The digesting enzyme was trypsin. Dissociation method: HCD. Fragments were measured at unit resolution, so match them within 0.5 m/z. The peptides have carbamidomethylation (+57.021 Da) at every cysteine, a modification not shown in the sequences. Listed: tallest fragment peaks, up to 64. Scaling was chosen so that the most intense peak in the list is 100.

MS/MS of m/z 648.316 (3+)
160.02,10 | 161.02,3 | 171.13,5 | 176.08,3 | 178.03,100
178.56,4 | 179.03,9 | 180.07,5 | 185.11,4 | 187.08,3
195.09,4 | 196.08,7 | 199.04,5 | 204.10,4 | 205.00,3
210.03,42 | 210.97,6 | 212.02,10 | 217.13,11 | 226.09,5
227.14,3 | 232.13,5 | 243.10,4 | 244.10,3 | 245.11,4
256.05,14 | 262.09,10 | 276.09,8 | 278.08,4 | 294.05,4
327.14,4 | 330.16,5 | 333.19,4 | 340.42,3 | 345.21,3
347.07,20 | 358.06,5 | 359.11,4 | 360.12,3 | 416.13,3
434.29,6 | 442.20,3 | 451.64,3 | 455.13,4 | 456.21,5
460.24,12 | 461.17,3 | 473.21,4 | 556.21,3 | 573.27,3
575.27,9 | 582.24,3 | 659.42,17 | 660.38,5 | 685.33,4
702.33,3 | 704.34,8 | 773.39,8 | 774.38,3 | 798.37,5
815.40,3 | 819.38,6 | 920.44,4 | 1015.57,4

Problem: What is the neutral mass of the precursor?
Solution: First m/z − 1.00728, then × 3: 1941.926 Da.

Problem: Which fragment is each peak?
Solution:
* 204.10 = y(2)+
* 333.19 = y(3)+
* 434.29 = y(4)+
* 659.42 = y(6)+
* 773.39 = y(7)+
* 1015.57 = y(9)+
* 217.13 = b(2)+
* 345.21 = b(3)+
* 573.27 = b(5)+
* 702.33 = b(6)+
* 815.40 = b(7)+
* 327.14 = b(3)-H2O+
* 442.20 = b(4)-NH3+
* 685.33 = b(6)-NH3+
* 798.37 = b(7)-NH3+
* 660.38 = y(6)+ isotope
* 774.38 = y(7)+ isotope

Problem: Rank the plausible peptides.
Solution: DTQNNELIEINPQTEGK
How sure: very high

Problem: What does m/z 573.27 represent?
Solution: m/z 573.27, ion b(5)+, the first 5 residues (DTQNN), charge 1+.

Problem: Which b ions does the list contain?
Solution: b2, b3, b5, b6 and b7.

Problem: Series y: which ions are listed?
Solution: y2, y3, y4, y6, y7 and y9.

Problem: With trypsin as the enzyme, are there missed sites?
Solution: No missed cleavages.